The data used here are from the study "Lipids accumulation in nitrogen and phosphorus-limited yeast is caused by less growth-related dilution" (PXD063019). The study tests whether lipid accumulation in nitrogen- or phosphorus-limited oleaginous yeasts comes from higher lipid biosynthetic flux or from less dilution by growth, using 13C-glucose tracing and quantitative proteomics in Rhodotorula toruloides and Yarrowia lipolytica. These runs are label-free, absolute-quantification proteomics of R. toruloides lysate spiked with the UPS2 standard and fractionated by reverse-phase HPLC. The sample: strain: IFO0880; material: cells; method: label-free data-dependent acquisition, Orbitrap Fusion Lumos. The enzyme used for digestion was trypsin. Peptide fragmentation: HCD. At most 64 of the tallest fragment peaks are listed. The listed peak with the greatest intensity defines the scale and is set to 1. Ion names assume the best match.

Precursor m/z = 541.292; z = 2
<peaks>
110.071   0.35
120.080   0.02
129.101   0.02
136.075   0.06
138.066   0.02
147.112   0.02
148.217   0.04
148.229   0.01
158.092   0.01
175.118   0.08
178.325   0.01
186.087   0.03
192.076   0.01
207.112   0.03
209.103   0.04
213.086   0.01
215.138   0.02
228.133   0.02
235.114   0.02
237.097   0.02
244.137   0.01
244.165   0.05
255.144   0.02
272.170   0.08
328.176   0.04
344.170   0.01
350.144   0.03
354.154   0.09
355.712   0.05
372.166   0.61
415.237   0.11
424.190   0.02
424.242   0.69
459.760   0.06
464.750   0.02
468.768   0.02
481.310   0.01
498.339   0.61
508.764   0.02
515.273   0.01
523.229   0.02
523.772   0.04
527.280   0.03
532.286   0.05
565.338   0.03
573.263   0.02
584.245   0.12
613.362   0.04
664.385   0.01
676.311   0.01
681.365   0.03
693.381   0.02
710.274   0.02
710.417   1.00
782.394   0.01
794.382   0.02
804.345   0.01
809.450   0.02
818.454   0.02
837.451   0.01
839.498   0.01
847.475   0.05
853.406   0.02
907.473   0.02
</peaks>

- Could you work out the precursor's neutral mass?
  The expression (m/z − 1.00728) × 2 evaluates to 1080.569 Da.

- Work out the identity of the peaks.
  - H immonium, 110.071
- Y immonium, 136.075
- y1-NH3, 158.092
- y1, 175.118
- a2, 207.112
- int. AH, 209.103
- int. PD, 213.086
- b4 2+, 235.114
- a3, 344.170
- int. HPD, 350.144
- b3-H2O, 354.154
- y6 2+, 355.712
- b3, 372.166
- y7-H2O 2+, 415.237
- y7 2+, 424.242
- y8 2+, 459.760
- y4-NH3, 481.310
- y4, 498.339
- parent-H2O 2+, 532.286
- b5, 584.245
- y5, 613.362
- y6, 710.417
- b7, 794.382
- y7, 847.475
- b8, 907.473

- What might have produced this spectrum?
  YAHPDPLIR (confidence 99%)